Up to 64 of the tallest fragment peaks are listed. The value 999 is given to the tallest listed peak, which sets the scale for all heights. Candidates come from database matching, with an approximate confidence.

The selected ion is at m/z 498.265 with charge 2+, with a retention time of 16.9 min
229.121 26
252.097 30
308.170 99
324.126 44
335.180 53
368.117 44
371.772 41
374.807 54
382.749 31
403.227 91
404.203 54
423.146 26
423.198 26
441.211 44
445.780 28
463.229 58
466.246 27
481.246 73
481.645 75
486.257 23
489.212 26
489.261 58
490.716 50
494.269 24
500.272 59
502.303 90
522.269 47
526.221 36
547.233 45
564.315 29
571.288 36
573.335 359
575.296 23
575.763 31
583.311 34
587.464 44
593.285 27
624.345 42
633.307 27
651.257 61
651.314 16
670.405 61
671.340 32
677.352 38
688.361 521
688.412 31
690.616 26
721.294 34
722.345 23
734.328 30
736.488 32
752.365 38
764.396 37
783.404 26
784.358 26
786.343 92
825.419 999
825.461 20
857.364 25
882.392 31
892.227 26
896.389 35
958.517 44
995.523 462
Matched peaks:
m/z 403.23: y3
m/z 502.30: y4
m/z 573.34: y5
m/z 688.36: y6
m/z 825.42: y7
m/z 308.17: b3
m/z 423.20: b4
m/z 671.34: y6-NH3
m/z 404.20: y7-H2O++
m/z 575.30: b6-H2O
m/z 489.26: precursor-H2O++
m/z 995.52: precursor
Candidates:
* GIHDAVVER - firm, 99%
Chemical formula: C42H70N14O14 | Theoretical neutral mass: 994.5196 Da | Share of listed intensity explained: 59% | Cleavages seen: 5 of 8 | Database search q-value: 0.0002 | Residues whose order the peaks leave open: G1-I2, V7-R9

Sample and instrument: The sample derives from Caulobacter vibrioides NA1000. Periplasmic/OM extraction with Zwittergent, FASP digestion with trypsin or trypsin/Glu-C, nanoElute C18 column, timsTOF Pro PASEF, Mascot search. The sample: strain: NA1000; medium: PYE. The protein sample was treated with trypsin for digestion. Data acquired on timsTOF Pro.